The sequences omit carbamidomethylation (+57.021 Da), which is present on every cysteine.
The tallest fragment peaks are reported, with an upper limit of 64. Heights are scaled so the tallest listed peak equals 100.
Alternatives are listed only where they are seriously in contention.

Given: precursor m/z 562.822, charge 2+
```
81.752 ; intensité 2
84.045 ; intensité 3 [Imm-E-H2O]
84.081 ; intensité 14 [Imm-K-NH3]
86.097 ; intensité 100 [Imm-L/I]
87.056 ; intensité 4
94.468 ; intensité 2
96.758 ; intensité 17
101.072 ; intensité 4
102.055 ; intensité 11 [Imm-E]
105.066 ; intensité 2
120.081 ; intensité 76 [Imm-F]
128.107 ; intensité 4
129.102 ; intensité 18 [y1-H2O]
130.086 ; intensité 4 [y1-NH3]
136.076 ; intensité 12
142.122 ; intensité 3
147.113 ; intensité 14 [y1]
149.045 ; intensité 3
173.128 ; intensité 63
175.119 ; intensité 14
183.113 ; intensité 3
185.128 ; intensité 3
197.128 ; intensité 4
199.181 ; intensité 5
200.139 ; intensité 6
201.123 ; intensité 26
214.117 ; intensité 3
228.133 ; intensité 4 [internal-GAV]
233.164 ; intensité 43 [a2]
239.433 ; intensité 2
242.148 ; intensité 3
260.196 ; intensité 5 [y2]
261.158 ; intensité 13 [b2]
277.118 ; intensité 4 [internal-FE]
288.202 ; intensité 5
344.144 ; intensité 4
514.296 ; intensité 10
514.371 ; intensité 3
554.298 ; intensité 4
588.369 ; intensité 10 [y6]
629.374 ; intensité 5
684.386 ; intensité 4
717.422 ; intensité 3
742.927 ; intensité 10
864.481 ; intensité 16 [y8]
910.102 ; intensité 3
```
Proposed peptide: FLFETGAVLK
ID confidence: near certain
Modifications: none
Chemical formula: C55H85N11O14
Bonds covered: 4 of 9
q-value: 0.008
Neutral mass: 1123.629 Da

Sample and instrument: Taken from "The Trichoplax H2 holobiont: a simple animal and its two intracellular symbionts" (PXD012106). Sample species: Trichoplax sp. H2. The sample: material: whole animals. Digested with trypsin. Setup: Q Exactive, HCD.